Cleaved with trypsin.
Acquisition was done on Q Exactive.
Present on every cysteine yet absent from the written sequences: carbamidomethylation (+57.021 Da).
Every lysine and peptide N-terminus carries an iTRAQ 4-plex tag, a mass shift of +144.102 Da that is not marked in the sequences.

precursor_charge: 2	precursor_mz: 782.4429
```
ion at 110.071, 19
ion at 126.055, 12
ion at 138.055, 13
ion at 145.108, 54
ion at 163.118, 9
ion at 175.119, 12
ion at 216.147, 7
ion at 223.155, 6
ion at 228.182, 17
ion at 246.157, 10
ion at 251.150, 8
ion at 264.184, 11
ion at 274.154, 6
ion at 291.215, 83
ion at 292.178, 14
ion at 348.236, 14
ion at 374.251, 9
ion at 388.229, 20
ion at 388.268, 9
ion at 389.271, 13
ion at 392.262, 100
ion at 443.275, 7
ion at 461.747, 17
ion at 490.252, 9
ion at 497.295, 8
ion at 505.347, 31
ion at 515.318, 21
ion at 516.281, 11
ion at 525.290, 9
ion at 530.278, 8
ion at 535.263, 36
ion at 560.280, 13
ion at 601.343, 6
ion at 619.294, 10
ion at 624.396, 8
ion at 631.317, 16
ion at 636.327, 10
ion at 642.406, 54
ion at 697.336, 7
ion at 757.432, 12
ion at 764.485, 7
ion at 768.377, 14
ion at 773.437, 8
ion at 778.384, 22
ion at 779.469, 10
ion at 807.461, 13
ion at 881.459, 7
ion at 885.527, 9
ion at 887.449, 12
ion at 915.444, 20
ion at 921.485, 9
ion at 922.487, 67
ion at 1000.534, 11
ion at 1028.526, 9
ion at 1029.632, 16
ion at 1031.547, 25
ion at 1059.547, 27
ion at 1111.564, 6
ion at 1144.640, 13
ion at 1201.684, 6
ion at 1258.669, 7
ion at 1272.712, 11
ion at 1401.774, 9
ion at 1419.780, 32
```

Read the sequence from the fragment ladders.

The precursor sits at m/z 782.4429 with charge 2+, so the neutral mass is 1562.871 Da.

Beginning at water plus a proton (19.018), read the y ions from the C-terminus:
y1 291.215: +272.197 = K(+144.10)
y2 392.262: +101.047 = T
y3 505.347: +113.085 = L/I
y4 642.406: +137.059 = H
y5 757.432: +115.026 = D
y6 1029.632: +272.200 = K(+144.10)
y8 1201.684: +172.052 = a gap that could be D + G
y9 1272.712: +71.028 = A
Whole peptide (MH+) minus the last y ion: 291.17 = F with the terminal +144.10

b ladder from the N-terminus, baseline proton = 1.007:
b1 292.178: +291.171 = F with the terminal +144.10
b ion 535.263: +243.085 = a gap that could be D + Q, or E + N, or G + W
b ion 807.461: +272.198 = K(+144.10)
b ion 922.487: +115.026 = D
b ion 1059.547: +137.060 = H
From the final b ion to the whole peptide (MH+ minus water): 486.32 = unidentified residues

Together the steps give FA{172.052}KDHLTK, with each open stretch written as its mass. Leu and Ile weigh the same, so both are written L.

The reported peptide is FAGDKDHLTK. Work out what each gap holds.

The gap of 172.052 is GD, calculated 172.048.
Whole peptide: calculated 1562.878 Da, measured 1562.871.

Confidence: very strong, 99%
Annotated peaks: imm H (110.071), tag ion (145.108), int. HL-CO (223.155), int. HL (251.150), a1 (264.184), y1 (291.215), b1 (292.178), y2-H2O (374.251), int. DK (388.229), y2 (392.262), b6++ (461.747), y3 (505.347), y6++ (515.318), int. KDH (525.290), b7++ (530.278), b4 (535.263), int. GDKD (560.280), y8++ (601.343), y4-H2O (624.396), y4 (642.406), y5 (757.432), p-H2O++ (773.437), a5 (779.469), b5 (807.461), b6 (922.487), y6 (1029.632), a7 (1031.547), b7 (1059.547), y8 (1201.684), y9 (1272.712)